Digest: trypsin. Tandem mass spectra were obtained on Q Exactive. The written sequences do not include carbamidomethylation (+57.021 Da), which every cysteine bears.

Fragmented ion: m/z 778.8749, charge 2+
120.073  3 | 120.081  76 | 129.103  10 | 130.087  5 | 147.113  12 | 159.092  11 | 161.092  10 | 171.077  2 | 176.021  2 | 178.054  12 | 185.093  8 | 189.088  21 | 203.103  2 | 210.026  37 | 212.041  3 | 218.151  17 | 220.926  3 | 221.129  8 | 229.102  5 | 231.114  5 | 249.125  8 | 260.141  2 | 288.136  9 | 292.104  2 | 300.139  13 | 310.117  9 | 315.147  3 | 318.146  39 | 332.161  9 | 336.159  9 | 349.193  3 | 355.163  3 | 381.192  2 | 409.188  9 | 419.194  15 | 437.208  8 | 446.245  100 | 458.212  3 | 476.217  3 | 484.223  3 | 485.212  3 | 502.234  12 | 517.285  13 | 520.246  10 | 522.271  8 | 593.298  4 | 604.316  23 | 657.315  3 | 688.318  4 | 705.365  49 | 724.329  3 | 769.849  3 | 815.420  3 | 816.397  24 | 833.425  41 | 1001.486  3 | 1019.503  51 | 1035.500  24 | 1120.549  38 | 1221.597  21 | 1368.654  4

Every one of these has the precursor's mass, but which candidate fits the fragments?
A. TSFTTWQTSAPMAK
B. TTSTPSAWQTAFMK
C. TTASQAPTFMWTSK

A - TSFTTWQTSAPMAK. How many b and y ions does each candidate match? 16 for A, 2 for B and 3 for C.

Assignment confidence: 99%
Fragment annotation:
y1	147.11
y2	218.15
y3	349.19
y4	446.25
y5	517.29
y6	604.32
y7	705.37
y8	833.43
y9	1019.50
y10	1120.55
y11	1221.60
y12	1368.65
b2	189.09
b3	336.16
b4	437.21
b6	724.33
y1-H2O	129.10
y1-NH3	130.09
y3-NH3	332.16
y8-H2O	815.42
y8-NH3	816.40
y9-H2O	1001.49
b2-H2O	171.08
b3-H2O	318.15
b4-H2O	419.19
b5-H2O	520.25
a2	161.09
TT-H2O internal	185.09
TT internal	203.10
FT-CO internal	221.13
PM internal	229.10
FT-H2O internal	231.11
FT internal	249.13
TW-CO internal	260.14
TW internal	288.14
APM internal	300.14
WQ internal	315.15
immonium F	120.08
immonium W	159.09